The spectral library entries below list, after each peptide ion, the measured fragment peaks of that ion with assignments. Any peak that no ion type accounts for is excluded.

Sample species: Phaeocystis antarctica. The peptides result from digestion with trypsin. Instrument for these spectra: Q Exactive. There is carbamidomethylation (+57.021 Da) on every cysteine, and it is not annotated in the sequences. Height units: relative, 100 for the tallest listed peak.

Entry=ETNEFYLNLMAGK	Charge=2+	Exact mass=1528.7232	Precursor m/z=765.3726
1056.547, 23 "y9"
909.490, 47 "y8"
746.433, 33 "y7"
633.337, 26 "y6"
456.171, 30 "b4-H2O"
406.212, 35 "y4"
391.200, 9 "YLN internal"
327.130, 22 "b3-H2O"
275.173, 37 "y3"
213.087, 43 "b2-H2O"
204.135, 42 "y2"
147.113, 40 "y1"
136.076, 93 "imm(Y)"
130.086, 24 "y1-NH3"
129.103, 93 "y1-H2O"
120.081, 100 "imm(F)"
$$$$
How sure: very high

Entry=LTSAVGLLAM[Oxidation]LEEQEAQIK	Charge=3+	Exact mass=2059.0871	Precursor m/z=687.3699
1305.630, 22 "y11"
1087.558, 28 "y9"
974.465, 29 "y8"
845.428, 74 "y7"
642.378, 21 "b7"
624.367, 18 "b7-H2O"
588.335, 19 "y5"
459.287, 55 "y4"
332.161, 23 "LAM[Oxidation] internal"
329.143, 26 "QEA internal"
260.194, 50 "y2"
228.134, 26 "AVG internal"
215.138, 72 "b2"
197.128, 29 "b2-H2O"
187.143, 66 "a2"
147.112, 100 "y1"
$$$$
How sure: very high